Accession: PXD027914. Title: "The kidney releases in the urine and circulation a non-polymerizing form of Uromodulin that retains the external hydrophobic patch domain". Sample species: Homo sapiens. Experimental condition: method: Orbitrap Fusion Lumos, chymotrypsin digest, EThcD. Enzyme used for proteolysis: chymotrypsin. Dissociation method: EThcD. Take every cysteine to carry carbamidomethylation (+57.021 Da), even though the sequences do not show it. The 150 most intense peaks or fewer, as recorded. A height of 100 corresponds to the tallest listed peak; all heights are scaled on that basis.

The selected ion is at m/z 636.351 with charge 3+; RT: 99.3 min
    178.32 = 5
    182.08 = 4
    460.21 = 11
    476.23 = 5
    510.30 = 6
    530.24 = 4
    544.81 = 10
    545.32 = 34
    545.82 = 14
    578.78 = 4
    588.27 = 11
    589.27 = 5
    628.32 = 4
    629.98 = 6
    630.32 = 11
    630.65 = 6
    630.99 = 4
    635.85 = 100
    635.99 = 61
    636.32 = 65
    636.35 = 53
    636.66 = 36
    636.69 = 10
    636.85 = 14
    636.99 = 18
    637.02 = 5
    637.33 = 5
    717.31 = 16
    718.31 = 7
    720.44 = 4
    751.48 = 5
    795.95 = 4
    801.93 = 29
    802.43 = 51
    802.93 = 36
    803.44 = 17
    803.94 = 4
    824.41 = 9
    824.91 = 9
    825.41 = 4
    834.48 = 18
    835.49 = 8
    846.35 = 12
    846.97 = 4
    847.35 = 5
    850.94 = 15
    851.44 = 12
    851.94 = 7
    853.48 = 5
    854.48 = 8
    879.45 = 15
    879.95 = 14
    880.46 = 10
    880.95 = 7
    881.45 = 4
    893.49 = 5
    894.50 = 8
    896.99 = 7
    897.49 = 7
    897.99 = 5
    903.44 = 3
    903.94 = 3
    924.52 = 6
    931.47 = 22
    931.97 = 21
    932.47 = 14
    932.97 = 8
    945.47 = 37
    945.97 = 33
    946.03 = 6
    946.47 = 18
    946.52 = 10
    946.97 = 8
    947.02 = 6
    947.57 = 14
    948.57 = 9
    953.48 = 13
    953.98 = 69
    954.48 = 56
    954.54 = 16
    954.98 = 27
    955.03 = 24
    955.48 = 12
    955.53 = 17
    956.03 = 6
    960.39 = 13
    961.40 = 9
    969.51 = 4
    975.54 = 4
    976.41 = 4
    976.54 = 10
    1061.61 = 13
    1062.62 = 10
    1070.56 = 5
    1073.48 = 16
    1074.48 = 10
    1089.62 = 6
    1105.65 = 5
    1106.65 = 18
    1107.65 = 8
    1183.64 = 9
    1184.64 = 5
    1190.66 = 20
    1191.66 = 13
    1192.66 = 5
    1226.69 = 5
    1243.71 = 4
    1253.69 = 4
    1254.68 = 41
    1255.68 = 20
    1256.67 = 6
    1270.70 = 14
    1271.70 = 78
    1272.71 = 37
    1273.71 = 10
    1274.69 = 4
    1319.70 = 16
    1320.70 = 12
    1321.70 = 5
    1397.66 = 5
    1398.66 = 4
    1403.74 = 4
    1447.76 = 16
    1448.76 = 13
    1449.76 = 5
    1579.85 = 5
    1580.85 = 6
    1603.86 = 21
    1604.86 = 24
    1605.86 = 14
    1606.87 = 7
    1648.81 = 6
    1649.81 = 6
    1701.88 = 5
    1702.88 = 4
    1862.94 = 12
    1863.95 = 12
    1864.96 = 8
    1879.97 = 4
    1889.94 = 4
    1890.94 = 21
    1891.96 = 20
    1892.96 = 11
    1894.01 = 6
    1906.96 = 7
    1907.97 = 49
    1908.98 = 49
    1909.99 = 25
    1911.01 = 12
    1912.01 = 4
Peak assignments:
636.35,prec+++
636.69,prec+++ M+1
896.99,c16++
897.49,c16++ M+1
1580.85,c14 M+1
1579.85,c14
1701.88,b15-NH3
637.02,prec+++ M+2
897.99,c16++ M+2
751.48,y7
1702.88,b15-NH3 M+1
578.78,b10++
846.97,y15++
Possible sequences:
#1 DVSDNQLERVPPVIRGL (confidence 90%)
Modified residues: none
Calculated mass: 1906.0272 Da
Matched intensity: 6%
Cleavages seen: 4 of 16
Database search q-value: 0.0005
Neutral mass: 1906.031 Da
Order not shown by the fragments: D1-V2, S3-V10, P11-I14, R15-G16